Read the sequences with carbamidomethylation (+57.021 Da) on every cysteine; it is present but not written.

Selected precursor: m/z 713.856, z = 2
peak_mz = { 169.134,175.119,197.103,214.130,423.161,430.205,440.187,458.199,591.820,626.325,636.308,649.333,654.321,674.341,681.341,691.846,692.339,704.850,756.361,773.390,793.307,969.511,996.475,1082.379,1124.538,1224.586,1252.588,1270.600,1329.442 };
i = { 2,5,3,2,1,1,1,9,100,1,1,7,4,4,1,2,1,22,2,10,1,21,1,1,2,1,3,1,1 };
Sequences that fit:
  EDGRPVPSGTQQR (99%)
Modified residues: none; Calculated monoisotopic mass: 1425.6961 Da; Intensity explained: 90%; Protein's organism: Homo sapiens; Precursor neutral mass: 1425.697 Da
Annotation: 175.119 y1, 214.130 GR internal, 430.205 a4, 440.187 b4-H2O, 458.199 b4, 591.820 y11++, 626.325 a6, 636.308 b6-H2O, 649.333 y12++, 654.321 b6, 704.850 precursor-H2O++, 756.361 y7-NH3, 773.390 y7, 969.511 y9, 996.475 b10, 1124.538 b11, 1252.588 b12

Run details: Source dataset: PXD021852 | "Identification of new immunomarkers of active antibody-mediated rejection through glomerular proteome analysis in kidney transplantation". The sample originates from Homo sapiens. Sample conditions: material: laser-microdissected glomeruli from FFPE kidney allograft biopsy. Enzyme: trypsin. Instrument = Orbitrap Fusion Lumos.